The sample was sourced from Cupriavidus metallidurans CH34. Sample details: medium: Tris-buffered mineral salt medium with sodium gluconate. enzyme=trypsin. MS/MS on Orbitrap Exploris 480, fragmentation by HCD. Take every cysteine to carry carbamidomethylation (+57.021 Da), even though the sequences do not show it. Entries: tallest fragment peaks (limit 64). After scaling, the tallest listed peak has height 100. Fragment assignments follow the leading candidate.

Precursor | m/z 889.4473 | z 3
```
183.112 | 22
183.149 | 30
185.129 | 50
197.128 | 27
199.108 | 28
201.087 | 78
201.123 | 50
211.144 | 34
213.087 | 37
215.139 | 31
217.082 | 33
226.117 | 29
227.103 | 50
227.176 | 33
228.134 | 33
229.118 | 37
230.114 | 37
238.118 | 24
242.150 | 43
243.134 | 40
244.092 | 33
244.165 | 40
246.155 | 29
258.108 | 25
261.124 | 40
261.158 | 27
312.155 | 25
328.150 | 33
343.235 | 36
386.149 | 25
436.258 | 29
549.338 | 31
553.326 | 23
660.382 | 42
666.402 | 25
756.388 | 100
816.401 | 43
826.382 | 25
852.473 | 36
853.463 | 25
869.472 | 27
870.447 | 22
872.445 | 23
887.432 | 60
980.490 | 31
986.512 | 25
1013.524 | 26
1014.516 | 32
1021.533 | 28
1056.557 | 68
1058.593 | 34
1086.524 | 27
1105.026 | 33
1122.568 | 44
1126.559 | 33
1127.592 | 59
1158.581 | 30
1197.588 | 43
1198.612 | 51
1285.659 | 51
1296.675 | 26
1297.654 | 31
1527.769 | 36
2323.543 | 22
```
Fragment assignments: 246.155 y2 +AR | 553.326 y5 +AHV | 666.402 y6 +L | 852.473 y8 +AD | 1056.557 y10 +GF | 1127.592 y11 +A | 1198.612 y12 +A | 1285.659 y13 +S | 1527.769 y15 +LE | 1013.524 y20++ | 201.087 b2 +AE | 230.114 int. SAA | 242.150 int. GAL | 328.150 int. PET | 386.149 int. PCGA
Proposed sequence: AELPETPCGALLESAAGFADLAHVAR
Match probability: 90%
Molecular formula: C116H184N32O38S
Mass error: +1.2 ppm
Cleavages seen: 11 of 25
Protein: Aldolase/citrate lyase (HpcH/HpaI family) (Rmet_3835, Q1LGM1)
Neutral mass: 2665.320 Da
Residues the ladder does not order: A1-E2, L3-T6, P7-L11, L12-E13, G17-F18, A19-D20, A22-V24, A25-R26